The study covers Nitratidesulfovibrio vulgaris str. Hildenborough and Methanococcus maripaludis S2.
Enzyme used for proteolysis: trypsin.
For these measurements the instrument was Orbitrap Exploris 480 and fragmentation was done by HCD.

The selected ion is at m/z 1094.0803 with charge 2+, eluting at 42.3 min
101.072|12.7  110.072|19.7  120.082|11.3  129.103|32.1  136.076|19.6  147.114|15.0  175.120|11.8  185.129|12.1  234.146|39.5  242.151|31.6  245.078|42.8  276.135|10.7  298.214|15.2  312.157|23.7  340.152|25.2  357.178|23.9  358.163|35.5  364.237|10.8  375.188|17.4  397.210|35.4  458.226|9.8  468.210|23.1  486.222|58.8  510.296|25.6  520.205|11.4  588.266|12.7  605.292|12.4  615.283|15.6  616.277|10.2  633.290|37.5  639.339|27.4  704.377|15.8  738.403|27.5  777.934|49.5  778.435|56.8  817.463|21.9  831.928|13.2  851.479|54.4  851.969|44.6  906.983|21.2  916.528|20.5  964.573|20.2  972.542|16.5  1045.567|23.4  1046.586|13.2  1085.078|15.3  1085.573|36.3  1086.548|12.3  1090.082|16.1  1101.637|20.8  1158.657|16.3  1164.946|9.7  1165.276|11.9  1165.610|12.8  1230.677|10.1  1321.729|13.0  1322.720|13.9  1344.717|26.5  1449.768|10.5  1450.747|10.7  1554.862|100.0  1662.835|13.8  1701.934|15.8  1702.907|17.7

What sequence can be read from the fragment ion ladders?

From precursor m/z 1094.0803 and charge 2+, the neutral mass comes to 2186.146 Da.

y fragments, read from the C-terminus, starting with one water and one proton (19.018):
y1 147.114: +128.096 = K
y2 234.146: +87.032 = S
y3 397.210: +163.064 = Y
y4 510.296: +113.086 = L/I
y5 639.339: +129.043 = E
y6 738.403: +99.064 = V
y8 964.573: +226.170 = maybe L/I + L/I
y9 1101.637: +137.064 = H
y10 1230.677: +129.040 = E
y11 1344.717: +114.040 = N
y13 1554.862: +210.145 = tentatively L/I + P, order unknown
y14 1701.934: +147.072 = F
From: last y ion; to: whole peptide (MH+); difference: 485.22 = an unassigned stretch

b ions: N-terminus first, starting mass one proton (1.007):
b2 245.078: +244.071 = tentatively D + E, or M(+15.99) + P, order unknown
b3 358.163: +113.085 = L/I
b4 486.222: +128.059 = Q
b5 633.290: +147.068 = F

What the steps support is <gap 244.071>LQF<gap 210.145>NEH<gap 226.170>VELYSK; they leave the rest open. L stands for leucine or isoleucine, which have the same mass.

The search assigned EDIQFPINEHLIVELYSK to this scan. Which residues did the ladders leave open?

244.071: ED, 244.070 by calculation
210.145: PI, 210.137 by calculation
226.170: LI, 226.168 by calculation
The peptide's calculated mass is 2186.126 Da.

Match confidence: secure, 99%
Fragment matches:
y13: 1554.862
b4: 486.222
y13 2+ M+1: 778.435
y13 2+: 777.934
b2: 245.078
y2: 234.146
b5: 633.290
prec-NH3 2+: 1085.573
b3: 358.163
y3: 397.210
y1-H2O: 129.103
int. IQ: 242.151
y6: 738.403
y5: 639.339
y11: 1344.717
y4: 510.296
b3-H2O: 340.152
int. DIQ: 357.178
b4-H2O: 468.210
y15-NH3 2+: 906.983
y9: 1101.637
y8: 964.573
Imm-H: 110.072
Imm-Y: 136.076
y14: 1701.934
int. PINEHL: 704.377
b5-H2O: 615.283
prec-H2O 2+: 1085.078
y1: 147.114
Imm-Q: 101.072
a5: 605.292
Imm-F: 120.082
int. HLI: 364.237
int. QF: 276.135
y10: 1230.677
a4: 458.226